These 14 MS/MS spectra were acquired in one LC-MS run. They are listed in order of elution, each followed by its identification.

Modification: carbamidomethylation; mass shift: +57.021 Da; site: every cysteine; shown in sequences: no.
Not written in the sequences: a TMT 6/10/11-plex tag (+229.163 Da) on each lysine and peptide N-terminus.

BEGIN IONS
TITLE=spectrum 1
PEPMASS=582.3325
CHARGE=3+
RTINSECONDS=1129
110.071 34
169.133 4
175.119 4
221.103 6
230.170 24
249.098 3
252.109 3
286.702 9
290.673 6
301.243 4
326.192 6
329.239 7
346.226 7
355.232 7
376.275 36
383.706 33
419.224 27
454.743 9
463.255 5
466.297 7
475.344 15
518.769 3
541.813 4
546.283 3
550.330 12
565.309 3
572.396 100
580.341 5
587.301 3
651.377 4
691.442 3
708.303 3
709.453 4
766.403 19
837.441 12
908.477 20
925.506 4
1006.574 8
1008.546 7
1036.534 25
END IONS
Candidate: VHNADAAQHPVK
Est. probability: 99%
Calculated mass: 1743.9786 Da | Backbone bonds with an ion: 11 of 11 | Protein match: E3 ubiquitin-protein ligase RAD18 (Rad18, Q9QXK2) | Residues: 116-127
Peak labels: 376.275: y1; 475.344: y2; 572.396: y3; 286.702: y3(2+); 709.453: y4; 355.232: y4(2+); 329.239: b1; 466.297: b2; 580.341: b3; 290.673: b3(2+); 651.377: b4; 326.192: b4(2+); 766.403: b5; 383.706: b5(2+); 837.441: b6; 419.224: b6(2+); 908.477: b7; 454.743: b7(2+); 1036.534: b8; 518.769: b8(2+); 587.301: b9(2+); 691.442: y4-H2O; 301.243: a1; 1008.546: a8; 252.109: int. HN; 110.071: Imm-H; 230.170: whole tag

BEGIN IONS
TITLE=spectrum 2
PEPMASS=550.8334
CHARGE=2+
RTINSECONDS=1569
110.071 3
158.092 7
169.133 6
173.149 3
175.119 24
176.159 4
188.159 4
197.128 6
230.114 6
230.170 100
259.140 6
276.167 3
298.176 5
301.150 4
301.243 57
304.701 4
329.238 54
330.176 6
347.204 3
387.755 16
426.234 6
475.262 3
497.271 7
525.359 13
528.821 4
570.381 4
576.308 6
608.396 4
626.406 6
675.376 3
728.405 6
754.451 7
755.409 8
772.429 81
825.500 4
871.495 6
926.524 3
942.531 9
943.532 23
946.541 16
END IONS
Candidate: VPVTQATR
Est. probability: 99%
Calculated mass: 1099.6552 Da | Backbone bonds with an ion: 7 of 7 | Protein match: Protein transport protein Sec23A (Sec23a, Q01405) | Residues: 209-216
Peak labels: 175.119: y1; 276.167: y2; 347.204: y3; 475.262: y4; 576.308: y5; 675.376: y6; 772.429: y7; 329.238: b1; 525.359: b3; 626.406: b4; 825.500: b6; 158.092: y1-NH3; 259.140: y2-NH3; 330.176: y3-NH3; 755.409: y7-NH3; 608.396: b4-H2O; 301.243: a1; 169.133: int. PV-CO; 197.128: int. PV; 230.114: int. TQ; 298.176: int. PVT; 301.150: int. TQA; 426.234: int. PVTQ; 497.271: int. PVTQA; 230.170: whole tag

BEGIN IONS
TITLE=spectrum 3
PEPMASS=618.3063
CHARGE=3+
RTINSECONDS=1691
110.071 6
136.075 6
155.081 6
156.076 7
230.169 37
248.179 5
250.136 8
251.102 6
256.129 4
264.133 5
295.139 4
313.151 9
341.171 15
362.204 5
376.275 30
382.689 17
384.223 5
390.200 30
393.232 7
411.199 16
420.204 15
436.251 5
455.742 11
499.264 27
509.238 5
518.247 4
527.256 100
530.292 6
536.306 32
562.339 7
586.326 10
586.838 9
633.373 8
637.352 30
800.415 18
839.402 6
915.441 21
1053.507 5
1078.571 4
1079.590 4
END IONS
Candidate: CHPGTGVDYTCK
Est. probability: 99%
Calculated mass: 1851.9013 Da | Backbone bonds with an ion: 9 of 11
Peak labels: 376.275: y1; 536.306: y2; 637.352: y3; 800.415: y4; 915.441: y5; 390.200: b1; 527.256: b2; 264.133: b2(2+); 341.171: b4(2+); 839.402: b6; 420.204: b6(2+); 382.689: b5-H2O(2+); 411.199: b6-H2O(2+); 518.247: b8-H2O(2+); 362.204: a1; 499.264: a2; 155.081: int. PG; 256.129: int. PGT; 313.151: int. PGTG; 110.071: Imm-H; 136.075: Imm-Y; 230.169: whole tag

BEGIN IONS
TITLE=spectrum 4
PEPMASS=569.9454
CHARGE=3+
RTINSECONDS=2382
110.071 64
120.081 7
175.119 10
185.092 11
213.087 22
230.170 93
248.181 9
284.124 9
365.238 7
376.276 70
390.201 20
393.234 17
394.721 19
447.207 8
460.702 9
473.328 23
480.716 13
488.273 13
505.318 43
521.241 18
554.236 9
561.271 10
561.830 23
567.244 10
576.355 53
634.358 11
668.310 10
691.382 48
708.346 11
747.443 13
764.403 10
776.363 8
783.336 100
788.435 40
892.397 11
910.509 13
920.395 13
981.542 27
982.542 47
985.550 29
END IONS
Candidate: CMFDHPDAEK
Est. probability: 99%
Calculated mass: 1706.8162 Da | Backbone bonds with an ion: 9 of 9 | Protein match: Endoribonuclease Dicer (Dicer1, Q8R418) | Residues: 1642-1651
Peak labels: 376.276: y1; 505.318: y2; 576.355: y3; 691.382: y4; 788.435: y5; 394.721: y5(2+); 390.201: b1; 521.241: b2; 668.310: b3; 783.336: b4; 920.395: b5; 460.702: b5(2+); 892.397: a5; 185.092: int. PD-CO; 213.087: int. PD; 284.124: int. PDA; 110.071: Imm-H; 120.081: Imm-F; 230.170: whole tag

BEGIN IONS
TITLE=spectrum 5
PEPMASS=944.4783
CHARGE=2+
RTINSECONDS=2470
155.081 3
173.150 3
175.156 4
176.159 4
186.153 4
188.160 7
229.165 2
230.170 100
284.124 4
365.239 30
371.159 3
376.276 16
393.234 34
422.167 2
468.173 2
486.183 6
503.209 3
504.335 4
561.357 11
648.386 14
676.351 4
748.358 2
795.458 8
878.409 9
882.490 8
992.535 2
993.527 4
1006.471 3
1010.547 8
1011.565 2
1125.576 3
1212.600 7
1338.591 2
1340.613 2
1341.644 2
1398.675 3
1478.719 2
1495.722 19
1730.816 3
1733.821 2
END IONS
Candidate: YPGESDQSFSGQK
Est. probability: 99%
Calculated mass: 1886.9416 Da | Backbone bonds with an ion: 12 of 12 | Protein match: E3 ubiquitin-protein ligase DZIP3 (Dzip3, Q7TPV2) | Residues: 301-313
Peak labels: 376.276: y1; 504.335: y2; 561.357: y3; 648.386: y4; 795.458: y5; 882.490: y6; 1010.547: y7; 1125.576: y8; 1212.600: y9; 1341.644: y10; 1398.675: y11; 1495.722: y12; 393.234: b1; 676.351: b4; 878.409: b6; 1006.471: b7; 992.535: y7-H2O; 993.527: y7-NH3; 365.239: a1; 155.081: int. PG; 284.124: int. PGE; 371.159: int. PGES; 486.183: int. PGESD; 230.170: whole tag

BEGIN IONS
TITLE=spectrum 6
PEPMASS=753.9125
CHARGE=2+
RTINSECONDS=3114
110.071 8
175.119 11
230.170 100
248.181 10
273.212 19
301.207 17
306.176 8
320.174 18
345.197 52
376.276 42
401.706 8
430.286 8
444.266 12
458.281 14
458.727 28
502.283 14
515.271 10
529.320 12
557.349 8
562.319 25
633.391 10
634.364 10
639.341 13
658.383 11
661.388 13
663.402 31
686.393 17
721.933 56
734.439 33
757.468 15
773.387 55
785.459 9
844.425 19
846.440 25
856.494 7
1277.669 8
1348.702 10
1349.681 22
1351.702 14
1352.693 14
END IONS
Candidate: AFNVPDEEK
Est. probability: 99%
Calculated mass: 1505.8132 Da | Backbone bonds with an ion: 5 of 8 | Protein match: Protocadherin Fat 4 (Fat4, Q2PZL6) | Residues: 3272-3280
Peak labels: 376.276: y1; 634.364: y3; 846.440: y5; 301.207: b1; 562.319: b3; 661.388: b4; 273.212: a1; 633.391: a4; 230.170: whole tag

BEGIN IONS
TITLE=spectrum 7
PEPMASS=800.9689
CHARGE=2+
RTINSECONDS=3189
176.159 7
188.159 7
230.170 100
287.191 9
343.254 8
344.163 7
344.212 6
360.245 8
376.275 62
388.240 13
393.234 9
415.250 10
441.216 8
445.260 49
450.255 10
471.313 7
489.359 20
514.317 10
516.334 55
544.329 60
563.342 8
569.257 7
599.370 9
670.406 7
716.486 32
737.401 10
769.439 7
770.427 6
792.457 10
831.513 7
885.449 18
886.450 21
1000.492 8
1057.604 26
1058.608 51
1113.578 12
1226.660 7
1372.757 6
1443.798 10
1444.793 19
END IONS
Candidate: GTGVPEDGGLIK
Est. probability: 99%
Calculated mass: 1599.9238 Da | Backbone bonds with an ion: 8 of 11 | Protein match: Inner nuclear membrane protein Man1 (Lemd3, Q9WU40) | Residues: 508-519
Peak labels: 376.275: y1; 489.359: y2; 716.486: y5; 831.513: y6; 1057.604: y8; 287.191: b1; 388.240: b2; 445.260: b3; 544.329: b4; 770.427: b6; 885.449: b7; 360.245: a2; 516.334: a4; 792.457: p-NH3(2+); 569.257: int. PEDGGL; 230.170: whole tag

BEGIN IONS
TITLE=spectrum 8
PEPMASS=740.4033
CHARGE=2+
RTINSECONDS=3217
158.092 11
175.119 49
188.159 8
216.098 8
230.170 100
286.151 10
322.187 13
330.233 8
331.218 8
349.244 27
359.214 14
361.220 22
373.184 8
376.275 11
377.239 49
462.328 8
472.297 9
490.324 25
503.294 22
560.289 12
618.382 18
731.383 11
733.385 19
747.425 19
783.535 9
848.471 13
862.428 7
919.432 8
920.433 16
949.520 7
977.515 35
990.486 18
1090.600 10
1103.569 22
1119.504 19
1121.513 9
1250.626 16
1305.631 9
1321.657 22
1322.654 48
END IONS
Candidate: FIQETELSQR
Est. probability: 99%
Calculated mass: 1478.7932 Da | Backbone bonds with an ion: 8 of 9 | Protein match: Condensin-2 complex subunit H2 (Ncaph2, Q8BSP2) | Residues: 487-496
Peak labels: 175.119: y1; 503.294: y4; 733.385: y6; 862.428: y7; 990.486: y8; 1103.569: y9; 377.239: b1; 490.324: b2; 618.382: b3; 747.425: b4; 848.471: b5; 977.515: b6; 1090.600: b7; 158.092: y1-NH3; 286.151: y2-NH3; 373.184: y3-NH3; 349.244: a1; 462.328: a2; 949.520: a6; 216.098: int. SQ; 230.170: whole tag

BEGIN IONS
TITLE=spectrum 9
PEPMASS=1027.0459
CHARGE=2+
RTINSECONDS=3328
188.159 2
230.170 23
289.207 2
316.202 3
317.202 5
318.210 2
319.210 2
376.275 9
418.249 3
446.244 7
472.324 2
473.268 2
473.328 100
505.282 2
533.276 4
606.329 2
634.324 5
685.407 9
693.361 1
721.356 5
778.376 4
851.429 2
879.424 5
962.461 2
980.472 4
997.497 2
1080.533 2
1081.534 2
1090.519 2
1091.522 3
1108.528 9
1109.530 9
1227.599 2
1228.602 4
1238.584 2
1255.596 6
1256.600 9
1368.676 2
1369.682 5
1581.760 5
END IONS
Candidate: SESTSGTTQFIPDPK
Est. probability: 99%
Calculated mass: 2052.0781 Da | Backbone bonds with an ion: 13 of 14 | Protein match: MICOS complex subunit Mic27 (Apool, Q78IK4) | Residues: 232-246
Peak labels: 376.275: y1; 473.328: y2; 685.407: y4; 317.202: b1; 446.244: b2; 533.276: b3; 634.324: b4; 721.356: b5; 778.376: b6; 879.424: b7; 980.472: b8; 1108.528: b9; 1255.596: b10; 1368.676: b11; 962.461: b8-H2O; 1090.519: b9-H2O; 289.207: a1; 418.249: a2; 505.282: a3; 606.329: a4; 693.361: a5; 851.429: a7; 1080.533: a9; 1227.599: a10; 230.170: whole tag; 1081.534: a9 13C; 1091.522: b9-H2O 13C; 1109.530: b9 13C; 1256.600: b10 13C

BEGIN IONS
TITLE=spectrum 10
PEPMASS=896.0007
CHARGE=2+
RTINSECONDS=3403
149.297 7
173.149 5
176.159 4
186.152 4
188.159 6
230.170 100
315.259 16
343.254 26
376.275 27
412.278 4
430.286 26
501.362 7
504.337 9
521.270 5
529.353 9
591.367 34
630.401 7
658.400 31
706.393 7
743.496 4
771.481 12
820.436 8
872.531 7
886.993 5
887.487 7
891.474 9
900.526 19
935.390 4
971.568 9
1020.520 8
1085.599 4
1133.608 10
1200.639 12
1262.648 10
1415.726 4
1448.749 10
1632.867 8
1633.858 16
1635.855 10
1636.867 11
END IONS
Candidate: LSVELEANDSQK
Est. probability: 99%
Calculated mass: 1789.9827 Da | Backbone bonds with an ion: 11 of 11 | Protein match: Protein EFR3 homolog A (Efr3a, Q8BG67) | Residues: 347-358
Peak labels: 376.275: y1; 504.337: y2; 591.367: y3; 706.393: y4; 820.436: y5; 891.474: y6; 1020.520: y7; 1133.608: y8; 1262.648: y9; 1448.749: y11; 343.254: b1; 430.286: b2; 529.353: b3; 658.400: b4; 771.481: b5; 900.526: b6; 971.568: b7; 1085.599: b8; 1200.639: b9; 1415.726: b11; 412.278: b2-H2O; 315.259: a1; 501.362: a3; 630.401: a4; 872.531: a6; 886.993: p-H2O(2+); 887.487: p-NH3(2+); 230.170: whole tag

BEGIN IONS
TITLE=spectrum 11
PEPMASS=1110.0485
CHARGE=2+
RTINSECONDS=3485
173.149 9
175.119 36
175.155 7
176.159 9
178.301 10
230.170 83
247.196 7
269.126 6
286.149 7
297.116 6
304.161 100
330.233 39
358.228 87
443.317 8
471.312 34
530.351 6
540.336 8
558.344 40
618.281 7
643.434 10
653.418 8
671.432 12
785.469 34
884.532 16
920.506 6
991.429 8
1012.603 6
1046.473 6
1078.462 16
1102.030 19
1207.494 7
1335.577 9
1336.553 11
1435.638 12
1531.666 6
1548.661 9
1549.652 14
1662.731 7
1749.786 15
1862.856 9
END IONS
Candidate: QLSLNVQESMQNAQDER
Est. probability: 99%
Calculated mass: 2218.0851 Da | Backbone bonds with an ion: 12 of 16 | Protein match: Nesprin-2 (Syne2, Q6ZWQ0) | Residues: 2408-2424
Peak labels: 175.119: y1; 304.161: y2; 618.281: y5; 991.429: y8; 1078.462: y9; 1207.494: y10; 1335.577: y11; 1548.661: y13; 358.228: b1; 471.312: b2; 558.344: b3; 671.432: b4; 785.469: b5; 884.532: b6; 1012.603: b7; 286.149: y2-H2O; 1531.666: y13-NH3; 540.336: b3-H2O; 653.418: b4-H2O; 330.233: a1; 443.317: a2; 530.351: a3; 643.434: a4; 230.170: whole tag; 1549.652: y13 13C

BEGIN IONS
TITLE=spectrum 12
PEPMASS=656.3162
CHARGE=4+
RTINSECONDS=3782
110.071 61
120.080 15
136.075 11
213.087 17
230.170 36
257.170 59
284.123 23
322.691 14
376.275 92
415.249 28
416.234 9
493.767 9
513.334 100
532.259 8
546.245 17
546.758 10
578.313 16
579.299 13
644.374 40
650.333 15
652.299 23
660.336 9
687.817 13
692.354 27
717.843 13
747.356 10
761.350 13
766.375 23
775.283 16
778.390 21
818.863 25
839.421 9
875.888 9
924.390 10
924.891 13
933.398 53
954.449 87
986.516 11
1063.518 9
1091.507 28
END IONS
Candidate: GQYNFDHPDAFDNDLMHK
Est. probability: 99%
Calculated mass: 2621.2375 Da | Backbone bonds with an ion: 16 of 17 | Protein match: Uridine-cytidine kinase 1 (Uck1, P52623) | Residues: 82-99
Peak labels: 376.275: y1; 513.334: y2; 257.170: y2(2+); 644.374: y3; 322.691: y3(2+); 493.767: y6(2+); 660.336: y9(2+); 717.843: y10(2+); 766.375: y11(2+); 415.249: b2; 578.313: b3; 692.354: b4; 839.421: b5; 954.449: b6; 1091.507: b7; 652.299: b9(2+); 687.817: b10(2+); 761.350: b11(2+); 818.863: b12(2+); 875.888: b13(2+); 933.398: b14(2+); 924.390: b14-H2O(2+); 924.891: b14-NH3(2+); 1063.518: a7; 213.087: int. PD; 284.123: int. PDA; 110.071: Imm-H; 120.080: Imm-F; 136.075: Imm-Y; 230.170: whole tag

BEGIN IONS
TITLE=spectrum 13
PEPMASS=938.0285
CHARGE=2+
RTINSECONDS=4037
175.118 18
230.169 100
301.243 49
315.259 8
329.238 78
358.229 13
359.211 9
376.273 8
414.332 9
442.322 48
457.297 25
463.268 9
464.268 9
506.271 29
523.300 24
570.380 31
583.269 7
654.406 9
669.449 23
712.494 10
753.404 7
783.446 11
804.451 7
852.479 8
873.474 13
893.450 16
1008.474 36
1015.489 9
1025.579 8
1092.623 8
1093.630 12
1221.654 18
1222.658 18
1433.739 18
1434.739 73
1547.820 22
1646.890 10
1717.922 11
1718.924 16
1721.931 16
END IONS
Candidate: VLPDELQVSAAPPGPR
Est. probability: 90%
Calculated mass: 1874.0465 Da | Backbone bonds with an ion: 6 of 15 | Protein match: Immunoglobulin superfamily member 8 (Igsf8, Q8R366) | Residues: 146-161
Peak labels: 175.118: y1; 523.300: y5; 1092.623: y11; 1221.654: y12; 1433.739: y14; 329.238: b1; 442.322: b2; 654.406: b4; 783.446: b5; 506.271: y5-NH3; 301.243: a1; 414.332: a2; 583.269: int. PDELQ; 230.169: whole tag; 1222.658: y12 13C

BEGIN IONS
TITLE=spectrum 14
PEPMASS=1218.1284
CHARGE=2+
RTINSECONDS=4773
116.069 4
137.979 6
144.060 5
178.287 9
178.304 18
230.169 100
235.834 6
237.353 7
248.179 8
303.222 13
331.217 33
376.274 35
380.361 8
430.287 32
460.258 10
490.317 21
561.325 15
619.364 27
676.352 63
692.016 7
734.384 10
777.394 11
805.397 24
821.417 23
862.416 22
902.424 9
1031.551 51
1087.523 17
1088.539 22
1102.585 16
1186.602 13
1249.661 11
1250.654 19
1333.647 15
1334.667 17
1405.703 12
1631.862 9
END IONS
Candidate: TVMDEGPQVFAPLSDENK
Est. probability: 99%
Calculated mass: 2434.2456 Da | Backbone bonds with an ion: 15 of 17 | Protein match: Centromere/kinetochore protein zw10 homolog (Zw10, O54692) | Residues: 688-705
Peak labels: 376.274: y1; 490.317: y2; 619.364: y3; 734.384: y4; 821.417: y5; 1031.551: y7; 1102.585: y8; 1249.661: y9; 331.217: b1; 430.287: b2; 561.325: b3; 676.352: b4; 805.397: b5; 862.416: b6; 1087.523: b8; 1186.602: b9; 1333.647: b10; 303.222: a1; 777.394: a5; 230.169: whole tag

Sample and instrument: The study covers Homo sapiens and Mus musculus. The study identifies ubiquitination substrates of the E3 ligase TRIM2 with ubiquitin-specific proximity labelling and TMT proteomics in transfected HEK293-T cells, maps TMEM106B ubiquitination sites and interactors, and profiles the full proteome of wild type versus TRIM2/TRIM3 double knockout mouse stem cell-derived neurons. Conditions of this sample: method: TMT isobaric labelling, high pH reversed-phase fractionation, nanoLC-MS/MS DDA; fraction: fraction 10. Peptides were generated by digestion with trypsin. Fragmentation used: HCD.